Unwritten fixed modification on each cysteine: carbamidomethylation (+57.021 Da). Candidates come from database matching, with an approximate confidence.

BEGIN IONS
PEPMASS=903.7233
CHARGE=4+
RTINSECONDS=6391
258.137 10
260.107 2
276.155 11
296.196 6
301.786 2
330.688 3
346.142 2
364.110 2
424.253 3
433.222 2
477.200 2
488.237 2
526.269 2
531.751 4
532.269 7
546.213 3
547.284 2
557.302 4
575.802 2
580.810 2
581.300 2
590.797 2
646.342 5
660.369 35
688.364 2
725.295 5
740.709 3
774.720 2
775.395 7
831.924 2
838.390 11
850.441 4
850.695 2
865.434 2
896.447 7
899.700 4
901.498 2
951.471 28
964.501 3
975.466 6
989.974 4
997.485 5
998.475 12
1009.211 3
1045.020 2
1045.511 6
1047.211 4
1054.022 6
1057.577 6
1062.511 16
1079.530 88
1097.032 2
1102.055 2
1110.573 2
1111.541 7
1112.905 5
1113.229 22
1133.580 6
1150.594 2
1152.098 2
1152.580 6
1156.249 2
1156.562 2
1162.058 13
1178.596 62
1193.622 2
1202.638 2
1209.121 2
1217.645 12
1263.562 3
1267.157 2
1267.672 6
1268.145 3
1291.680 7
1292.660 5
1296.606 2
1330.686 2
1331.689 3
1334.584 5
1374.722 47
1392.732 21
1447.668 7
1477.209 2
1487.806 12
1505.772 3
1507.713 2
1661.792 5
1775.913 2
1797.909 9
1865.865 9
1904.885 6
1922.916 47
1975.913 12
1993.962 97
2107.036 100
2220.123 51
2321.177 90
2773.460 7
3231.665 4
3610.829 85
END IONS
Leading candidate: DVMQNHLLQVLTLLAMERPISFSAEDIRDEK
Confidence: 99%
Molecular formula: C157H259N43O50S2
Calculated mass: 3610.8487 Da
Error: +4.2 ppm
Explained intensity: 72%
Bonds covered: 20 of 30
Source protein: Glucose-6-phosphate 1-dehydrogenase (SMACR_04606, A0A8S8ZYY3)
Precursor neutral mass: 3610.864 Da
Order not shown by the fragments: D1-M3, Q4-H6, R18-I20, S21-F22, A24-E25, R28-D29, E30-K31
Fragment matches:
internal-MQ	260.107
y2	276.155
y5++	330.688
b3	346.142
y8++	488.237
y9++	531.751
y4	547.284
b10-NH3++	581.300
b11++	646.342
y5	660.369
b12-NH3++	688.364
b6	725.295
y19+++	740.709
y6	775.395
y14++	831.924
b7	838.390
y15++	896.447
b8	951.471
y8	975.466
y17++	997.485
y18-H2O++	1045.020
y18-NH3++	1045.511
y18++	1054.022
y9	1062.511
b9	1079.530
y19-NH3++	1102.055
y19++	1110.573
b29+++	1112.905
y20-H2O++	1152.098
y20-NH3++	1152.580
b10	1178.596
b21-NH3++	1193.622
y21-NH3++	1209.121
y21++	1217.645
y22++	1267.157
b11	1291.680
y11	1296.606
b12-H2O	1374.722
b12	1392.732
b13-H2O	1487.806
y16-H2O	1904.885
y16	1922.916
y17	1993.962
y18	2107.036
y19	2220.123
y20	2321.177

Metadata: In terms of species, the sample is from Sordaria macrospora. Conditions of this sample: strain: R19027 (wild type); genotype: wild type; genome: PRJNA391581; material: mycelium; time: 7 days; medium: BMM liquid medium; method: trypsin digestion, pH 8. Enzyme used for proteolysis: trypsin.